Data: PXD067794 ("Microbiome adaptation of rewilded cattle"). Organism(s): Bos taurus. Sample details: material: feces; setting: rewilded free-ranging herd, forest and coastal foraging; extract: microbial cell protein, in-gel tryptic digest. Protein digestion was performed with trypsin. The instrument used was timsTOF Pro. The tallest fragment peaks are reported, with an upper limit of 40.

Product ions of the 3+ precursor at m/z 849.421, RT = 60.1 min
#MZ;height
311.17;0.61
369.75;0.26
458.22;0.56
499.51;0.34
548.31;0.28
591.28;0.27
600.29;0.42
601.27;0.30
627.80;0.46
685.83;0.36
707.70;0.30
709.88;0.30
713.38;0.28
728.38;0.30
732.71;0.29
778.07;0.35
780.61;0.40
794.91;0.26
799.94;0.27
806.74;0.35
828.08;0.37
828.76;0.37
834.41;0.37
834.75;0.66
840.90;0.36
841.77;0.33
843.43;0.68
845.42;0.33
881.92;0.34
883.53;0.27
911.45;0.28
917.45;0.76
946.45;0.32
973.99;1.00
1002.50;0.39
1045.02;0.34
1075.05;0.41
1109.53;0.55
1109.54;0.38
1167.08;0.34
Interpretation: (cam)-ASLEAAIADAEQRGEM(ox)AVKDAQAK - unlikely
Observed mass: 2545.241 Da
Ion assignments: 881.92 y16 2+, 917.45 y17 2+, 973.99 y18 2+, 1045.02 y20 2+, 1109.54 y21 2+, 458.22 b4, 600.29 b6, 713.38 b7, 311.17 b3-H2O, 843.43 precursor-H2O 3+